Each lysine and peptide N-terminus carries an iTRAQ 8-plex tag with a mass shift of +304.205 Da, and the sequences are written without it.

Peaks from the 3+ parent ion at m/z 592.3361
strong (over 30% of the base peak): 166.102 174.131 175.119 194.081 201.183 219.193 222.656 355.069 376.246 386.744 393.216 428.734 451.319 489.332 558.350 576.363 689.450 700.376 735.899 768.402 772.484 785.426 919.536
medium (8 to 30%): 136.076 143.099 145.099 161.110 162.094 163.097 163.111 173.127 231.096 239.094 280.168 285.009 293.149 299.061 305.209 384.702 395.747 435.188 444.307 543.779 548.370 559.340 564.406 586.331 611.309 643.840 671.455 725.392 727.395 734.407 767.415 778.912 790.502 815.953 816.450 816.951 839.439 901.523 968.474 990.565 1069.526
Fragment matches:
y1: 175.119
y3 2+: 222.656
int(TE): 231.096
y4 2+: 280.168
b1: 376.246
y6-NH3 2+: 384.702
y6 2+: 393.216
y7 2+: 428.734
y3: 444.307
b2: 489.332
y9 2+: 543.779
a3: 548.370
b3-H2O: 558.350
y4: 559.340
b3: 576.363
p-H2O 3+: 586.331
int(PEDLR): 611.309
y11 2+: 643.840
b4: 689.450
y12 2+: 700.376
y6-H2O: 767.415
y6-NH3: 768.402
b5-H2O: 772.484
y6: 785.426
b5: 790.502
y7-NH3: 839.439
b6-H2O: 901.523
b6: 919.536
y8-NH3: 968.474
b7: 990.565
y9-NH3: 1069.526
Candidate sequences:
1) ALSLTEAPEDLRR (firm, 99%)
PTMs: only the fixed ones | Calculated monoisotopic mass: 1773.9892 Da | Explained intensity: 56% | Bond coverage: 10 of 12 | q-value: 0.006 | Observed mass: 1773.986 Da

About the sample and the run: Organism: Bos taurus. The study examines how infection with the liver fluke Fasciola gigantica changes the serum proteome of water buffaloes, in search of diagnostic biomarkers. Infected and mock-infected buffaloes were sampled at 3, 42 and 70 days post-infection, and pooled serum samples were compared by iTRAQ 8-plex labelling. Selected proteins were then validated by PRM. The sample: material: serum; extract: abundant protein depletion (ProteoMiner), tryptic peptides. The protease here was trypsin. Fragmentation was carried out by HCD, with LTQ Orbitrap as the instrument.